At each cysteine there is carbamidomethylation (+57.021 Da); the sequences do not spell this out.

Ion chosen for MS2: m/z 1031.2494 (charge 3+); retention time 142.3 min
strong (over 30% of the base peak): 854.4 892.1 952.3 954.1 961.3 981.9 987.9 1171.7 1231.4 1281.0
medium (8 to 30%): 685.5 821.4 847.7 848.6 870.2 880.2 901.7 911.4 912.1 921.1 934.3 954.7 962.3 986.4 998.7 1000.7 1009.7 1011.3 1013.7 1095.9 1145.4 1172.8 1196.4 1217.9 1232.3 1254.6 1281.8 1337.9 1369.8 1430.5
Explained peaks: 1171.7 is y12, 1369.8 is b12, 685.5 is b12(2+), 847.7 is b15(2+), 911.4 is b16(2+), 961.3 is b17(2+), 1009.7 is b18(2+), 1095.9 is b20(2+), 1145.4 is b21(2+), 1231.4 is b23(2+), 821.4 is b23(3+), 1281.0 is b24(2+), 854.4 is b24(3+), 892.1 is b25(3+), 1430.5 is b27(2+), 954.1 is b27(3+), 987.9 is b28(3+), 952.3 is b17-H2O(2+), 1000.7 is b18-H2O(2+), 1172.8 is y12 13C
Hits:
* RTTVEIKIIEGEPNLKVPGN(deam)VTAVLGETL [80%]
* none of these [20%]

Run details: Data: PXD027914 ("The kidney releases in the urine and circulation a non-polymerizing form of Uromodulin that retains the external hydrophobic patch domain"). Derived from Homo sapiens. Sample details: method: Orbitrap Fusion Lumos, chymotrypsin digest, CID. The peptides come from proteins digested with chymotrypsin. Fragmentation type: CID. The fragment scans are low resolution (about ±0.5 m/z).